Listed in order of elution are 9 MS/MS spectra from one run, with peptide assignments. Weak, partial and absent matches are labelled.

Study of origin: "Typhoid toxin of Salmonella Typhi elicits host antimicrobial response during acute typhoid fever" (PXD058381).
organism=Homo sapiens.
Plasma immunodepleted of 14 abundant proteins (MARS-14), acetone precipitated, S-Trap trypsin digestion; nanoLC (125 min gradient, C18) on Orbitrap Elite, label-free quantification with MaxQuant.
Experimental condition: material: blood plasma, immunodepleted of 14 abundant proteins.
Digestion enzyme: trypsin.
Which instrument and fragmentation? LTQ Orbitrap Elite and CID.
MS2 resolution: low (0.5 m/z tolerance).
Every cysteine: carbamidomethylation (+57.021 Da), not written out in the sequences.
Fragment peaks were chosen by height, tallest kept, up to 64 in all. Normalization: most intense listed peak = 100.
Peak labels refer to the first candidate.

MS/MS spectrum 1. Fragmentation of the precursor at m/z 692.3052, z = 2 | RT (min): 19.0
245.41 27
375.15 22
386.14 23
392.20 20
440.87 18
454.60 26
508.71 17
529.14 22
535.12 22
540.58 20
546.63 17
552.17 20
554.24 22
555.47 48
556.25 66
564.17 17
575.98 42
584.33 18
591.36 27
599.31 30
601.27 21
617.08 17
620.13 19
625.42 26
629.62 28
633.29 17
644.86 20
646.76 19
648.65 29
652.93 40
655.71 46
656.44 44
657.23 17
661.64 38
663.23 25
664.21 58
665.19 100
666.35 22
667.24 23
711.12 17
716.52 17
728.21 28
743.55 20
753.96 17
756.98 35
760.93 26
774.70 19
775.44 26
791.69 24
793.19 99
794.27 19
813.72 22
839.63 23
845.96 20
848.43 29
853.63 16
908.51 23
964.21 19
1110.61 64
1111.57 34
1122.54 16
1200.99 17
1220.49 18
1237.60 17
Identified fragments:
392.20	y4
556.25	y10^2
591.36	b5
656.44	y6
775.44	y7-H2O
908.51	y8
1110.61	y10
1111.57	y10 isotope
1237.60	b11
Assignment: CLTTDHYTGGMK (prob. 99%)

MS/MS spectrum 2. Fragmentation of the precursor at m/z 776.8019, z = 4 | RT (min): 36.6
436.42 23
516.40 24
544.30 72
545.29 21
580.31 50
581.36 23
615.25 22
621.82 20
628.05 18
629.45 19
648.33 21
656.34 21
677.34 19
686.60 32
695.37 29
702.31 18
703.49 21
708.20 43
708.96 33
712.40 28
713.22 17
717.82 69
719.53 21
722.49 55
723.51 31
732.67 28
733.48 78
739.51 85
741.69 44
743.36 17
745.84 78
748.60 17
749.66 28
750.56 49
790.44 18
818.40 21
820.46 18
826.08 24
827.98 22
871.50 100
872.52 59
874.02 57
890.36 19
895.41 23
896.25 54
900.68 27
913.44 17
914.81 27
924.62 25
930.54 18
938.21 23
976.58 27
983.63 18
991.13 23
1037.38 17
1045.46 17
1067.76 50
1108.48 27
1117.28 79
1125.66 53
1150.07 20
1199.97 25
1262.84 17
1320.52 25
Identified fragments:
436.42	b7^2
544.30	b4
545.29	b4 isotope
580.31	y5
581.36	y5 isotope
629.45	b10^2
708.20	y6
722.49	b12^2
871.50	b7
872.52	b7 isotope
924.62	y16^2
1067.76	b18^2
1117.28	y19^2
1125.66	b19^2
Assignment: RQCVPTEPCEDAEDDCGN(deam)DFQCSTGR (prob. 45%); RQCVPTEPCEDAEDDCGNDFQCSTGR isolated at M+1 (prob. 30%); RQ(deam)CVPTEPCEDAEDDCGNDFQCSTGR (prob. 5%)

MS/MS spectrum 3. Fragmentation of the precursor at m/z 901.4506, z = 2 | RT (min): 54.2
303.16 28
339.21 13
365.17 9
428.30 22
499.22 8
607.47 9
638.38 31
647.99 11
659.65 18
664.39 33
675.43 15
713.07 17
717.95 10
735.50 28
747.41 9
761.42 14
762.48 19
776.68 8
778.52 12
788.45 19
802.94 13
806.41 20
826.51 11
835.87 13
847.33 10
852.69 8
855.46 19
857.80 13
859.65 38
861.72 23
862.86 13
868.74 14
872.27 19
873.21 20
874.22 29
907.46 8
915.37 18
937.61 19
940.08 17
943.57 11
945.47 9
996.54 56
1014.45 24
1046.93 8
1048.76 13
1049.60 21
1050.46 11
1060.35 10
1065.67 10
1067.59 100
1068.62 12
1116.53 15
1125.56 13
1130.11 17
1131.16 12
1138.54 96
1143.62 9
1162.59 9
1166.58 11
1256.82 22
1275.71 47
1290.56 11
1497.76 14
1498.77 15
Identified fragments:
303.16	y3
339.21	b3-H2O
428.30	b4
638.38	y12^2
659.65	y6
664.39	b6
735.50	b7
788.45	y7
806.41	b8
859.65	y8
943.57	b9
996.54	y9
1014.45	b10
1049.60	y10-H2O
1050.46	y10-H2O isotope
1067.59	y10
1068.62	y10 isotope
1125.56	b11-H2O
1138.54	y11
1143.62	b11
1256.82	b12
1275.71	y12
Assignment: (fo)-ISQAVHAAHAEINEAGR (prob. 85%)

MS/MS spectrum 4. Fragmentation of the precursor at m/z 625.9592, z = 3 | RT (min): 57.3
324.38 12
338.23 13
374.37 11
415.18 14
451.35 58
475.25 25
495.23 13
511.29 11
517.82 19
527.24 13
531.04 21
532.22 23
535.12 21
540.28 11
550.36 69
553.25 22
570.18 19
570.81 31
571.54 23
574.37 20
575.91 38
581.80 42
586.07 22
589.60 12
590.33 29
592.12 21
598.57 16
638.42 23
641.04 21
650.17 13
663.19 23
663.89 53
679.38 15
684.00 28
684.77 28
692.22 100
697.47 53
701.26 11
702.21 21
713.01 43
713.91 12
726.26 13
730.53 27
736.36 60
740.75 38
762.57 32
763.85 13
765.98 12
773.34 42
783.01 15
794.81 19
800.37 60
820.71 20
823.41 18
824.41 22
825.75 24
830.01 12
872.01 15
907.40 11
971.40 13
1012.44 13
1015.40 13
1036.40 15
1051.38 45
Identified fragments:
338.23	y2
451.35	y3
475.25	b4-H2O
527.24	y8^2
550.36	y4
570.81	y9^2
590.33	b5-H2O or b10^2
663.89	b11^2
692.22	y11^2
697.47	y5
736.36	b6
800.37	y13^2
823.41	b7
1051.38	b9
Assignment: YNSQN(deam)QSNNQFVLYR (prob. 45%); YNSQNQ(deam)SNNQFVLYR (prob. 40%); YN(deam)SQNQSNNQFVLYR (prob. 10%)

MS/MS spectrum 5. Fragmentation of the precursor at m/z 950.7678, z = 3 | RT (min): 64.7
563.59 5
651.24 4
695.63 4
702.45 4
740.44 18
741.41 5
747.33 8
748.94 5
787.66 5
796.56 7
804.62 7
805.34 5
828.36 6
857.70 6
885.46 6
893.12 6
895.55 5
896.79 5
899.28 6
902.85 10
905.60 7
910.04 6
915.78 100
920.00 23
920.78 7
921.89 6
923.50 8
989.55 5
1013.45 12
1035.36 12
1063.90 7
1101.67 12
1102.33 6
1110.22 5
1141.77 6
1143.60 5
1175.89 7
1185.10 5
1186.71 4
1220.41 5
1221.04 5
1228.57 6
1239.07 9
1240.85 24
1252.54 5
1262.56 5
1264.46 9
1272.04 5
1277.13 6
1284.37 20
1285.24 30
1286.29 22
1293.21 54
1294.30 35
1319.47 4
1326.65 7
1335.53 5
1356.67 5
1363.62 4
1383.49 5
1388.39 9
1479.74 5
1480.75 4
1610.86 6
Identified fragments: none
Assignment: unidentified

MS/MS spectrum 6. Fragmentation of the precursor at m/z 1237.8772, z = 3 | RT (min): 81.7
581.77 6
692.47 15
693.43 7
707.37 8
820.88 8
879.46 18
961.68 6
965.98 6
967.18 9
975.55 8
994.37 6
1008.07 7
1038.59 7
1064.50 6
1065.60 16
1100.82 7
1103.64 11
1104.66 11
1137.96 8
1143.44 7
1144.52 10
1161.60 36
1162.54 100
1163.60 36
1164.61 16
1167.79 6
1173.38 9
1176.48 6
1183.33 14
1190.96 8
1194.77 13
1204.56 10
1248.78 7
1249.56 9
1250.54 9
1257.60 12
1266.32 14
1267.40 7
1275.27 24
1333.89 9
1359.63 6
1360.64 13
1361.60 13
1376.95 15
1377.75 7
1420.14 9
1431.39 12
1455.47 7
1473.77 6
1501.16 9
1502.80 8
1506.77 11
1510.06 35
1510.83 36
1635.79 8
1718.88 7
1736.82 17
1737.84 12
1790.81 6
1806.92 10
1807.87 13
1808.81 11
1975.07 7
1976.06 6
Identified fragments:
581.77	y11^2
692.47	b6
693.43	b6 isotope
707.37	y6
879.46	y8
975.55	b9
1038.59	b18^2
1065.60	y10
1103.64	b10
1144.52	y11-H2O
1162.54	y11
1163.60	y11 isotope
1167.79	b20^2
1248.78	b11-H2O
1249.56	y12
1266.32	b22-H2O^2
1275.27	b22^2
1360.64	y13-NH3
1361.60	y13-NH3 isotope
1506.77	y14
1510.06	y27^2
1635.79	y15
1736.82	y16
1737.84	y16 isotope
1807.87	y17
1808.81	y17 isotope
1975.07	b17
1976.06	b17 isotope
Assignment: ADDKVYPGEQYTYM(ox)LLATEEQSPGEGDGN(deam)CVTR isolated at M+1 (prob. 90%)

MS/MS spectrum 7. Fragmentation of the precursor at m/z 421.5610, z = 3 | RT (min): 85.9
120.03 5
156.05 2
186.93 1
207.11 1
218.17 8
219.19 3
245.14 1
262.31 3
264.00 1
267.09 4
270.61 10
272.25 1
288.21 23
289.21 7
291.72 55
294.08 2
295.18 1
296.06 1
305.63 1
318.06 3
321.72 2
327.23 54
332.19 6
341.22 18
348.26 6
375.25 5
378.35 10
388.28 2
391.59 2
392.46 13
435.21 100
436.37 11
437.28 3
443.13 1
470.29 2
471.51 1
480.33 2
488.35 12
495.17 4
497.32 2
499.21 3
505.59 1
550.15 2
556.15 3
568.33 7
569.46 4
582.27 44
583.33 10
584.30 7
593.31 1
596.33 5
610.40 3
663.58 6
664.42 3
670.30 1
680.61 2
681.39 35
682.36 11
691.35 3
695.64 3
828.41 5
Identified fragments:
120.03	immonium F
218.17	y3^2
288.21	y2
291.72	y4^2
341.22	b6^2
348.26	y5^2
435.21	y3
436.37	y3 isotope
488.35	b8^2
568.33	b5
582.27	y4
583.33	y4 isotope
596.33	y9^2
681.39	b6
682.36	b6 isotope
828.41	b7
Assignment: AN(deam)HPFLFFIR (prob. 98%)

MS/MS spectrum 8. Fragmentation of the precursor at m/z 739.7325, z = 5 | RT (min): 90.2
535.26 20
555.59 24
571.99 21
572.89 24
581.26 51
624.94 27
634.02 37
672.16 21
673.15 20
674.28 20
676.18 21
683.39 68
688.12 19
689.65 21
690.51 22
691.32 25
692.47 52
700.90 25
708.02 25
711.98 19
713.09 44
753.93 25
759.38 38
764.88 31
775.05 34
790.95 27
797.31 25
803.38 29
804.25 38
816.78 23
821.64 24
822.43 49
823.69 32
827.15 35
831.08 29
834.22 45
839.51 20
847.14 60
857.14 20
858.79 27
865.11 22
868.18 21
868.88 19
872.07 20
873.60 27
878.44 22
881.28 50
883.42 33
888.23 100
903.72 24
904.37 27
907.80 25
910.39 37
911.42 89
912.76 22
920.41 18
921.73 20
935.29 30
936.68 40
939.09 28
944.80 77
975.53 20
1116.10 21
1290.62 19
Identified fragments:
535.26	y4
581.26	y11^2
624.94	y12^2 or b11-H2O^2
634.02	b11^2
674.28	b6-H2O
692.47	b6
803.38	y7-H2O
878.44	y8
888.23	b15^2
904.37	y17^2
944.80	b16^2
975.53	b9
Assignment: ADDKVYPGEQYTYMLLATEEQSPGEGDGNCVTR isolated at M+1 (prob. 80%); ADDKVYPGEQYTYMLLATEEQ(deam)SPGEGDGNCVTR (prob. 5%)

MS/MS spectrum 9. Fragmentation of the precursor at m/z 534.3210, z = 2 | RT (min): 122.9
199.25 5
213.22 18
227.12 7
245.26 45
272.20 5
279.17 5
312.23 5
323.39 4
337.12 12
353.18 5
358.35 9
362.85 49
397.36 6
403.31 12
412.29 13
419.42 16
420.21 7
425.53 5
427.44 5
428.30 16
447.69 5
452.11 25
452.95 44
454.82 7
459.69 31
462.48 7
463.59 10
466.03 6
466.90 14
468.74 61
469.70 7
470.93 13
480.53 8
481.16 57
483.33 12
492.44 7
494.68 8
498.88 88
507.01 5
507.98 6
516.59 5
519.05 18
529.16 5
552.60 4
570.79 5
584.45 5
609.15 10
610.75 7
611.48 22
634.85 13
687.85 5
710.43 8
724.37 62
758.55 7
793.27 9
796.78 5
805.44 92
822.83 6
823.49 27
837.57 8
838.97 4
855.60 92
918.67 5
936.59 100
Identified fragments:
213.22	b2
245.26	y2
358.35	y3
710.43	b7
758.55	y7
805.44	b8-H2O
823.49	b8
837.57	y8-H2O
855.60	y8
918.67	b9-H2O
936.59	b9
Assignment: (fo)-LAPGELTIIL (prob. 80%)